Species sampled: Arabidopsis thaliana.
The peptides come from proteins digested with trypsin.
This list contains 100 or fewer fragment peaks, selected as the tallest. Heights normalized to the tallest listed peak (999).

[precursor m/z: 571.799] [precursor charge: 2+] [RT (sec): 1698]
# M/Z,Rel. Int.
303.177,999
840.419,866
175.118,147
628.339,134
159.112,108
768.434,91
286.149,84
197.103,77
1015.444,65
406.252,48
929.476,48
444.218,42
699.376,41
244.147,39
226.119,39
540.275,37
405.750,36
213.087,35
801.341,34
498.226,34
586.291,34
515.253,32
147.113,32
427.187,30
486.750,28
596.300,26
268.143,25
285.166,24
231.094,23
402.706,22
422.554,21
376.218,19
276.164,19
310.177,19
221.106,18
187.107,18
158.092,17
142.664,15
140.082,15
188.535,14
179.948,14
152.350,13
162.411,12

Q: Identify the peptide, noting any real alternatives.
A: GRTEIAPDQR
Confidence in the match: 99%

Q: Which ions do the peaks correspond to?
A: 158.092 [y1-17] | 175.118 [y1] | 197.103 [b2-17] | 213.087 [internal PD] | 231.094 [internal TE] | 285.166 [y2-18] | 286.149 [y2-17] | 303.177 [y2] | 427.187 [b4-17] | 444.218 [b4] | 498.226 [y4-17] | 515.253 [y4] | 540.275 [b5-17] | 586.291 [y5] | 628.339 [b6] | 699.376 [y6] | 840.419 [b8]

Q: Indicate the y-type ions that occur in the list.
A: y1, y2, y4, y5 and y6.